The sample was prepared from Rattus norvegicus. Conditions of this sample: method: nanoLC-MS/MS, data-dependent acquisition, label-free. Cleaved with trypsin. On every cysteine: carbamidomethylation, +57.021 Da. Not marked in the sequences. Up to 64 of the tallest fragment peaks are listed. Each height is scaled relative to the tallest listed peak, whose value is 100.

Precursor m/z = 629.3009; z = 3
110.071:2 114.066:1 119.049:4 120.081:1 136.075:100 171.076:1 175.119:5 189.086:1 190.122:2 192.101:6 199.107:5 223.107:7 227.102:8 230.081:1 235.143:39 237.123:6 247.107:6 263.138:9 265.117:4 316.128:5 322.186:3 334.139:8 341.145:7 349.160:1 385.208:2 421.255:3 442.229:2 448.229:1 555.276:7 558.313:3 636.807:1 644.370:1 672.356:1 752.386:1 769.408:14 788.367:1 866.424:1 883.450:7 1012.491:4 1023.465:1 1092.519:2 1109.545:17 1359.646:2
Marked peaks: 175.119 y1 +R, 322.186 y2 +F, 421.255 y3 +V, 558.313 y4 +H, 672.356 y5 +N, 769.408 y6 +P, 385.208 y6^2, 883.450 y7 +N, 442.229 y7^2, 1012.491 y8 +E, 1109.545 y9 +P, 555.276 y9^2, 636.807 y10^2 +Y, 1359.646 y11 +S, 263.138 b2 +YV, 752.386 y6-NH3, 866.424 y7-NH3, 1092.519 y9-NH3, 235.143 a2, 171.076 int TS-H2O, 189.086 int TS, 199.107 int PE-CO, 227.102 int PE, 237.123 int YT-CO, 247.107 int YT-H2O, 265.117 int YT, 341.145 int PEN, 349.160 int PNH, 448.229 int PNHV, 110.071 imm H, 120.081 imm F, 136.075 imm Y
Likeliest peptide: YVYTSYPENPNHVFR (confidence 99%)
Elemental formula: C88H120N22O25 | Precursor error: +0.7 ppm | Explained intensity: 87% | Cleavages seen: 12 of 14 | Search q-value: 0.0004 | Protein match: Common salivary protein 1, isoform CRA_a (Csap1, A6HCN7) | Organism: Rattus norvegicus | Precursor neutral mass: 1884.881 Da | Residues whose order the peaks leave open: Y1-V2, Y3-T4